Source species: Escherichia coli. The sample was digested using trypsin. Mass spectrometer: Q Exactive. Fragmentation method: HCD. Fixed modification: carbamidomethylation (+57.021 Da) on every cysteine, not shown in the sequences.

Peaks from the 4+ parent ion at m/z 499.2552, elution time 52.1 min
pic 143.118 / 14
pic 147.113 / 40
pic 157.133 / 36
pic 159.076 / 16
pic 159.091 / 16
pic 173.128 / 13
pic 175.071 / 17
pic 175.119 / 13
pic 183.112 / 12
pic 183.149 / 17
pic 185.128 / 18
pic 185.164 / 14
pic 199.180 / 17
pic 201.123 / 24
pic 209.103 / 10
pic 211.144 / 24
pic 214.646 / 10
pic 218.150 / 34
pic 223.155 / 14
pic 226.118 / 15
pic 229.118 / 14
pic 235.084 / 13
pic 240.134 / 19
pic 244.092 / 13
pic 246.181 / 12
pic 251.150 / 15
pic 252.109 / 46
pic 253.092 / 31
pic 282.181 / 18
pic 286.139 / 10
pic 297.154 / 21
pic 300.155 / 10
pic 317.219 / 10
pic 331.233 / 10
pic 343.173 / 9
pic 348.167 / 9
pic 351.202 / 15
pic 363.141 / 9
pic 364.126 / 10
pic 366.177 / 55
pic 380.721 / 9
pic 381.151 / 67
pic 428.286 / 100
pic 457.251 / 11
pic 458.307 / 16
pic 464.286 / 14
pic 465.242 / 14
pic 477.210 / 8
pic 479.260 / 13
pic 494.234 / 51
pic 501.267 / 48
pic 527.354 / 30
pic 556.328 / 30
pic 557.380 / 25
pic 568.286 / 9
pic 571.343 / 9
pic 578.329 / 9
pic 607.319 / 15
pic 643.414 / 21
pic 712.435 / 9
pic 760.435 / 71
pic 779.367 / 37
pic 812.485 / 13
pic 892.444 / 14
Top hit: LAALDLHAYWMAHPQEK
Match probability: 60%
Explained peaks:
pic 143.118 / 14 ?
pic 147.113 / 40 y1
pic 157.133 / 36 a2
pic 159.076 / 16 ?
pic 159.091 / 16 imm. W
pic 173.128 / 13 ?
pic 175.071 / 17 ?
pic 175.119 / 13 ?
pic 183.112 / 12 ?
pic 183.149 / 17 ?
pic 185.128 / 18 b2
pic 185.164 / 14 ?
pic 199.180 / 17 ?
pic 201.123 / 24 ?
pic 209.103 / 10 ?
pic 211.144 / 24 ?
pic 214.646 / 10 ?
pic 218.150 / 34 ?
pic 223.155 / 14 ?
pic 226.118 / 15 ?
pic 229.118 / 14 ?
pic 235.084 / 13 ?
pic 240.134 / 19 ?
pic 244.092 / 13 ?
pic 246.181 / 12 ?
pic 251.150 / 15 ?
pic 252.109 / 46 ?
pic 253.092 / 31 ?
pic 282.181 / 18 ?
pic 286.139 / 10 ?
pic 297.154 / 21 ?
pic 300.155 / 10 ?
pic 317.219 / 10 ?
pic 331.233 / 10 ?
pic 343.173 / 9 ?
pic 348.167 / 9 ?
pic 351.202 / 15 ?
pic 363.141 / 9 ?
pic 364.126 / 10 ?
pic 366.177 / 55 ?
pic 380.721 / 9 ?
pic 381.151 / 67 ?
pic 428.286 / 100 ?
pic 457.251 / 11 ?
pic 458.307 / 16 ?
pic 464.286 / 14 ?
pic 465.242 / 14 ?
pic 477.210 / 8 ?
pic 479.260 / 13 ?
pic 494.234 / 51 ?
pic 501.267 / 48 y4
pic 527.354 / 30 ?
pic 556.328 / 30 ?
pic 557.380 / 25 ?
pic 568.286 / 9 ?
pic 571.343 / 9 ?
pic 578.329 / 9 ?
pic 607.319 / 15 ?
pic 643.414 / 21 ?
pic 712.435 / 9 ?
pic 760.435 / 71 ?
pic 779.367 / 37 ?
pic 812.485 / 13 ?
pic 892.444 / 14 ?